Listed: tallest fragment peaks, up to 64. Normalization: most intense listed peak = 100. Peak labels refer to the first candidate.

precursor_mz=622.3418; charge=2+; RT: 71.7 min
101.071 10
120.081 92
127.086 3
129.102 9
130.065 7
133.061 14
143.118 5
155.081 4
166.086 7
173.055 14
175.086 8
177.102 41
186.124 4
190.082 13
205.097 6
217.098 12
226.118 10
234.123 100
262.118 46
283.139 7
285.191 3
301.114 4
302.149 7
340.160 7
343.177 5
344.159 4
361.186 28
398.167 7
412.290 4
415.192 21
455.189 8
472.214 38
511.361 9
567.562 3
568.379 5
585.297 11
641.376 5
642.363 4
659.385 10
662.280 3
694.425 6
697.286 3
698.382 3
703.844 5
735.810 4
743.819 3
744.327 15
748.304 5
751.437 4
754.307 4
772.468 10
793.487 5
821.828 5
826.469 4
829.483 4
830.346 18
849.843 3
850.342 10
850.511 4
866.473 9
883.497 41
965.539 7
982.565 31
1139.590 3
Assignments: 133.061 [y1 +N]; 190.082 [y2 +G]; 415.192 [y4 +PQ]; 472.214 [y5 +G]; 585.297 [y6 +L]; 698.382 [y7 +I]; 826.469 [y8 +K]; 883.497 [y9 +G]; 982.565 [y10 +V]; 262.118 [b2 +NF]; 361.186 [b3 +V]; 659.385 [b6 +GKI]; 772.468 [b7 +L]; 829.483 [b8 +G]; 173.055 [y2-NH3]; 301.114 [y3-NH3]; 398.167 [y4-NH3]; 455.189 [y5-NH3]; 866.473 [y9-NH3]; 965.539 [y10-NH3]; 343.177 [b3-H2O]; 344.159 [b3-NH3]; 641.376 [b6-H2O]; 642.363 [b6-NH3]; 234.123 [a2]; 127.086 [internal GP-CO]; 155.081 [internal GP]; 186.124 [internal GK]; 226.118 [internal PQ]; 283.139 [internal GPQ]; 285.191 [internal VGK]; 340.160 [internal GPQG]; 412.290 [internal GKIL]; 101.071 [imm(Q)]; 120.081 [imm(F)]
Candidate: NFVGKILGPQGN
Confidence in the match: 99%
Alternative assignments: n/a
Modified residues: none | Formula: C56H90N16O16 | Precursor mass error: -2.4 ppm | Matched intensity: 73% | Bonds covered: 9 of 11 | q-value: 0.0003 | Protein match: KH domain-containing, RNA-binding, signal transduction-associated protein 1 (KHDRBS1, Q07666) | Residues: 171-182 | Organism: Homo sapiens | Measured neutral mass: 1242.669 Da | Termini: one end was not made by the enzyme

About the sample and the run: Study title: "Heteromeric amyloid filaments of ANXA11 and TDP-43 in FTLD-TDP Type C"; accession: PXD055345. Taxonomy: Homo sapiens. Experimental condition: material: prefrontal cortex, sarkosyl-insoluble filament extract; clinical group: FTLD-TDP type C; extract: sarkosyl-insoluble, chymotrypsin digest; fraction: 1. The protease here was chymotrypsin. Recorded with HCD fragmentation (instrument: Q Exactive Plus).